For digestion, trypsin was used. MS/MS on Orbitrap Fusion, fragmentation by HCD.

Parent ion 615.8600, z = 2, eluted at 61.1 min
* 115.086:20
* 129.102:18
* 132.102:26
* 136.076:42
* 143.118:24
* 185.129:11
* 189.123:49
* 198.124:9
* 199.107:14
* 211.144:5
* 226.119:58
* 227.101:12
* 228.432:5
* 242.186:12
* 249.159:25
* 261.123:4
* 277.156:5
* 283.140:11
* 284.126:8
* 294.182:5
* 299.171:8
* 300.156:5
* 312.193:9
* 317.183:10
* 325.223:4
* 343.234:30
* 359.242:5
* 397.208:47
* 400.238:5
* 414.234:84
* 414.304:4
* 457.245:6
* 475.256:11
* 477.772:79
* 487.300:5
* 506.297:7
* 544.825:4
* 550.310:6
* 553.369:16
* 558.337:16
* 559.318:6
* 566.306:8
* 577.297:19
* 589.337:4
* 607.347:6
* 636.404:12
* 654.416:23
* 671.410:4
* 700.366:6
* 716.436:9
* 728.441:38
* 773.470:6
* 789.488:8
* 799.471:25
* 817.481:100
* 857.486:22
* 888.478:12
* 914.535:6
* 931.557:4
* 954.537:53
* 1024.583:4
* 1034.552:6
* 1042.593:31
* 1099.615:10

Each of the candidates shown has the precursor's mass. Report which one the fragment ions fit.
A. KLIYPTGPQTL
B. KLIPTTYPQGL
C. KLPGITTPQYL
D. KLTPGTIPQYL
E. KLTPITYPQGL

Option E.

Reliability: 99%
Fragment ions: 132.10 is y1, 136.08 is immonium Y, 189.12 is y2, 198.12 is int. PQ-28, 199.11 is int. TP, 211.14 is int. PI, 226.12 is int. PQ, 242.19 is b2, 261.12 is int. YP, 283.14 is int. PQG, 294.18 is int. LTP-18, 299.17 is y3-18, 300.16 is y3-17, 312.19 is int. LTP, 317.18 is y3, 325.22 is b3-18, 343.23 is b3, 397.21 is y4-17, 400.24 is b7-18(2+), 414.23 is y4, 475.26 is int. PITY, 550.31 is b10(2+), 553.37 is b5, 577.30 is y5, 607.35 is precursor-17(2+), 636.40 is b6-18, 654.42 is b6, 700.37 is int. PITYPQ, 789.49 is a7, 799.47 is b7-18, 817.48 is b7, 888.48 is y8, 914.54 is b8, 1024.58 is b9-18, 1042.59 is b9, 1099.62 is b10